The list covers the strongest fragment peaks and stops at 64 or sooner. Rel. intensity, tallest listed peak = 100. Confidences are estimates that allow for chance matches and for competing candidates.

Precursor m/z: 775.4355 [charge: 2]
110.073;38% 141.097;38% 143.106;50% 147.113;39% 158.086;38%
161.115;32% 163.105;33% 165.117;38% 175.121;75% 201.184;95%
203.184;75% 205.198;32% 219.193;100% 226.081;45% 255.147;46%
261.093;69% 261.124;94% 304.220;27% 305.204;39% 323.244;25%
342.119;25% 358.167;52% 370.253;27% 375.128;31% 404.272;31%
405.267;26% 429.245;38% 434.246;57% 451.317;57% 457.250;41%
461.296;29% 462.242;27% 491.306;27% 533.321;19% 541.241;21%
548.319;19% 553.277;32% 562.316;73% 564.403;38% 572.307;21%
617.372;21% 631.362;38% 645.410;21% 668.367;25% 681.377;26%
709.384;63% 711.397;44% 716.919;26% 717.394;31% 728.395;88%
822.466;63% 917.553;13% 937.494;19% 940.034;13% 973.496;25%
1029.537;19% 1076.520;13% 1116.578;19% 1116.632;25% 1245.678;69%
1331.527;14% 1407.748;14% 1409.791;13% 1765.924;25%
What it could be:
- [iTRAQ8plex]-EQFIPPYVPR - very high, 99%
Mods: an iTRAQ 8-plex tag on the N-terminus; Molecular formula: C67[13C]7H112N17[15N]O18; Mass error: -2.8 ppm; Matched intensity: 20%; Bonds covered: 6 of 9
Ions assigned: 175.121 -> y1, 255.147 -> y2-NH3, 562.316 -> b2, 631.362 -> y5, 681.377 -> a3, 709.384 -> b3, 728.395 -> y6, 822.466 -> b4, 1116.632 -> y9

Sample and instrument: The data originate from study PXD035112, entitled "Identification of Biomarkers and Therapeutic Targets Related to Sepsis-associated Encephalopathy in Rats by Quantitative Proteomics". The sample is from Rattus norvegicus. The study looks for brain proteins altered in sepsis-associated encephalopathy in a rat model. Rats got cecal ligation and puncture (CLP) or sham surgery, whole brains were taken 24 h later, and pooled brain lysates from both groups were compared by isobaric-labelled quantitative proteomics. Recorded for this sample: strain: Sprague-Dawley; material: whole brain tissue; time: 24 h after surgery; mixed groups: cecal ligation and puncture sepsis and sham surgery. The sample was digested using trypsin. The data come from TripleTOF 5600.